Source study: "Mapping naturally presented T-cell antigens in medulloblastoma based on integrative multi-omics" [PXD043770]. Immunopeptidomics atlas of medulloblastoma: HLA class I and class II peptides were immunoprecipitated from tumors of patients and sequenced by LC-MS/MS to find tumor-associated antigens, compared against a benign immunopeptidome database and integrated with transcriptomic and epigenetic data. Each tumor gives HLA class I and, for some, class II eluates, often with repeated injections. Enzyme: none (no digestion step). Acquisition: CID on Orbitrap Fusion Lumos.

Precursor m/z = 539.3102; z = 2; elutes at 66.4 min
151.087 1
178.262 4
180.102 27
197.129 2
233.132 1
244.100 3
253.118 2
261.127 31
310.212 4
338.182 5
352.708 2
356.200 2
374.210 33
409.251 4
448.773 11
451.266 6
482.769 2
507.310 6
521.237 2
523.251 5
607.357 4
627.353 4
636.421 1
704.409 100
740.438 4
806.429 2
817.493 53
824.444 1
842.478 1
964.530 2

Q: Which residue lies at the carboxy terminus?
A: The residue is tyrosine (Y).

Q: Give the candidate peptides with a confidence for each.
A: IM(ox)LPGVLRY [99%]

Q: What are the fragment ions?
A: y6 at 704.409; y7 at 817.493; b3 at 374.210; b2 at 261.127; b8 2+ at 448.773; y3 at 451.266; precursor-CH4SO 2+ at 507.310; y2 at 338.182; b6 at 627.353; b3-CH4SO at 310.212; y5 at 607.357; y7 2+ at 409.251; b7 at 740.438; b3-H2O at 356.200; y8 2+ at 482.769; b2-CH4SO at 197.129; y8 at 964.530; y6 2+ at 352.708; a2 at 233.132

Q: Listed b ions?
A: b2, b3, b6, b7 and b8.

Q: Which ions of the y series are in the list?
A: y2, y3, y5, y6, y7 and y8.

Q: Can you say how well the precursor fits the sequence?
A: The mass error is +0.6 ppm, as the calculated m/z is 539.3099.